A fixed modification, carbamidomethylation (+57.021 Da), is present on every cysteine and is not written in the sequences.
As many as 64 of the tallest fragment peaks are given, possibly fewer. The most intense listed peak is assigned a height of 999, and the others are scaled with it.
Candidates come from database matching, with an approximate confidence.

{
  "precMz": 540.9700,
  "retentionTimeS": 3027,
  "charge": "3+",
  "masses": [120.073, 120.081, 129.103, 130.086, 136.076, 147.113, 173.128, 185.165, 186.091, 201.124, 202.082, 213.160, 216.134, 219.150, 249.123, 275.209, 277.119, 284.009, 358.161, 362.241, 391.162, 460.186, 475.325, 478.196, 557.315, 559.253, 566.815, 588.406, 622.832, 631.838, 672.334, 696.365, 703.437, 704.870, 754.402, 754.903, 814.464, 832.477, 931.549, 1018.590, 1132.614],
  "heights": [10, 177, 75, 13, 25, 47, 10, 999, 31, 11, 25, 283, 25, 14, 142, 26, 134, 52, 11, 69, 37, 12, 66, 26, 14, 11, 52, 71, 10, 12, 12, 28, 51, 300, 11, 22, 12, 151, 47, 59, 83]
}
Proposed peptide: LVFENSVEDILSKK (prob. 90%)
PTMs: none
Formula: C73H121N17O24
Monoisotopic mass: 1619.8770 Da
Precursor mass error: +6.9 ppm
Share of listed intensity explained: 93%
From protein: Thrombospondin-2 (THBS2, P35442)
Position in protein: 211-224
Taxon: Homo sapiens
Neutral mass: 1619.888 Da
Order not shown by the fragments: F3-E4
Fragment ions: y1 +K at 147.11 | y2 +K at 275.21 | y3 +S at 362.24 | y4 +L at 475.33 | y5 +I at 588.41 | y6 +D at 703.44 | y7 +E at 832.48 | y8 +V at 931.55 | y9 +S at 1018.59 | y10 +N at 1132.61 | y10^2 at 566.82 | y12^2 +FE at 704.87 | y13^2 +V at 754.40 | b2 +LV at 213.16 | y1-H2O at 129.10 | y1-NH3 at 130.09 | y7-H2O at 814.46 | y12-NH3^2 at 696.37 | b6-H2O at 672.33 | a2 at 185.17 | internal-LS-CO at 173.13 | internal-LS at 201.12 | internal-NS at 202.08 | internal-SK at 216.13 | internal-FE-CO at 249.12 | internal-FE at 277.12 | internal-EDI at 358.16 | internal-FEN at 391.16 | internal-FENS at 478.20 | Imm-F at 120.08

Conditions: The biological source of the sample is Homo sapiens. Fragmentation type: HCD.